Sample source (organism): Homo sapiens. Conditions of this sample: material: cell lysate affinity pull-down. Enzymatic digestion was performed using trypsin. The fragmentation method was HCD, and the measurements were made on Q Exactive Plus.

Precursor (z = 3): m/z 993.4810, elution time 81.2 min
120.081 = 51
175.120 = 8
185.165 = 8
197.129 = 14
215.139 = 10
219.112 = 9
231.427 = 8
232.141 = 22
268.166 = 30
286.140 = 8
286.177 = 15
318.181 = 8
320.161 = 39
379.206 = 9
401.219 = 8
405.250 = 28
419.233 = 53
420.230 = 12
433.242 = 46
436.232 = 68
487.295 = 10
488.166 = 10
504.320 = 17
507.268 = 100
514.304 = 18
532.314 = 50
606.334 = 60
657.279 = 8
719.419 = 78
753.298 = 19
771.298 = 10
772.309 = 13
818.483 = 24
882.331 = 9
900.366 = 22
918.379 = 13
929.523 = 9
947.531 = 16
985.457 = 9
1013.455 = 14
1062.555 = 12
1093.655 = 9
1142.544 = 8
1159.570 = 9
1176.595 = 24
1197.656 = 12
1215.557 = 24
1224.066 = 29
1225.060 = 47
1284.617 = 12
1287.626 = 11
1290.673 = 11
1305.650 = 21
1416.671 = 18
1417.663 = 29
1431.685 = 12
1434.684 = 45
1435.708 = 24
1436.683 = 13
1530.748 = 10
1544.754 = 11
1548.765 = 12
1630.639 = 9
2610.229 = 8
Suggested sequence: ITAFVPND[Dehydrated]GC[Carbamidomethyl]LNFIEENDEVLVAGFGR
Certainty: likely
Observed mass: 2977.421 Da
Annotated peaks:
120.081 = 51 [imm F]
175.120 = 8 [y1]
185.165 = 8 [?]
197.129 = 14 [b2-H2O]
215.139 = 10 [b2]
219.112 = 9 [internal-AF]
231.427 = 8 [?]
232.141 = 22 [y2]
268.166 = 30 [b3-H2O]
286.140 = 8 [?]
286.177 = 15 [b3]
318.181 = 8 [internal-AFV]
320.161 = 39 [internal-TAF]
379.206 = 9 [y3]
401.219 = 8 [?]
405.250 = 28 [a4]
419.233 = 53 [?]
420.230 = 12 [?]
433.242 = 46 [b4]
436.232 = 68 [y4]
487.295 = 10 [?]
488.166 = 10 [?]
504.320 = 17 [a5]
507.268 = 100 [y5]
514.304 = 18 [b5-H2O]
532.314 = 50 [b5]
606.334 = 60 [y6]
657.279 = 8 [?]
719.419 = 78 [y7]
753.298 = 19 [?]
771.298 = 10 [?]
772.309 = 13 [?]
818.483 = 24 [y8]
882.331 = 9 [?]
900.366 = 22 [?]
918.379 = 13 [?]
929.523 = 9 [y9-H2O]
947.531 = 16 [y9]
985.457 = 9 [?]
1013.455 = 14 [?]
1062.555 = 12 [y10]
1093.655 = 9 [?]
1142.544 = 8 [?]
1159.570 = 9 [y11-NH3]
1176.595 = 24 [y11]
1197.656 = 12 [?]
1215.557 = 24 [y22-NH3 2+]
1224.066 = 29 [y22 2+]
1225.060 = 47 [?]
1284.617 = 12 [b12]
1287.626 = 11 [y12-H2O]
1290.673 = 11 [?]
1305.650 = 21 [y12]
1416.671 = 18 [y13-H2O]
1417.663 = 29 [y13-NH3]
1431.685 = 12 [b13]
1434.684 = 45 [y13]
1435.708 = 24 [?]
1436.683 = 13 [?]
1530.748 = 10 [y14-NH3]
1544.754 = 11 [b14]
1548.765 = 12 [?]
1630.639 = 9 [?]
2610.229 = 8 [?]